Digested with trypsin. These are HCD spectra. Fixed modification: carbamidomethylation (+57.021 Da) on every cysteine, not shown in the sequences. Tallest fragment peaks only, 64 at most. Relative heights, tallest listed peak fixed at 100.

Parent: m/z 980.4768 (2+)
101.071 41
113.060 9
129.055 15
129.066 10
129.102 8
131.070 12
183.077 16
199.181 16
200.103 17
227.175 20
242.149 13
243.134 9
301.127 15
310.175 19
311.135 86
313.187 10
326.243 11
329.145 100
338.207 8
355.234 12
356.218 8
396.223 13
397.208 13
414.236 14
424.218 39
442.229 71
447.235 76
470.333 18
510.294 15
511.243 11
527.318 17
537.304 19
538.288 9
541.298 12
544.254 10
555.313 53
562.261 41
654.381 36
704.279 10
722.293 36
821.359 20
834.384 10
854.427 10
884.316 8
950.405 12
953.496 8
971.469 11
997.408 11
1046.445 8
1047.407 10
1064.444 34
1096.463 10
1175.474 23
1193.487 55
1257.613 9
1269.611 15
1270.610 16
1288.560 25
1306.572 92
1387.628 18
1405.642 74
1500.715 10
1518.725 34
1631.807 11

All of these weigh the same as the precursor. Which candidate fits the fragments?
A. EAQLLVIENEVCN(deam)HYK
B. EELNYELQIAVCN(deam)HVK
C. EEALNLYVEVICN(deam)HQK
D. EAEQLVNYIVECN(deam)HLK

A, that is, EAQLLVIENEVCN(deam)HYK.

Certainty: almost certain, 99%
Matched peaks: Imm-Q (101.071), y1-18 (129.102), b2-18 (183.077), int(LL-28) (199.181), int(AQ) (200.103), int(LL) (227.175), int(QL) (242.149), int(IE) (243.134), int(HY) (301.127), y2 (310.175), b3-18 (311.135), int(AQL) (313.187), int(LLV) (326.243), b3 (329.145), int(QLL) (355.234), a4 (414.236), b4-18 (424.218), b4 (442.229), y3 (447.235), a5 (527.318), b5-18 (537.304), b5-17 (538.288), y4-18 (544.254), b5 (555.313), y4 (562.261), b6 (654.381), y5 (722.293), y6 (821.359), y7 (950.405), precursor-18^2 (971.469), y8 (1064.444), y9-18 (1175.474), y9 (1193.487), y10-18 (1288.560), y10 (1306.572), y11-18 (1387.628), y11 (1405.642), y12-18 (1500.715), y12 (1518.725), y13 (1631.807)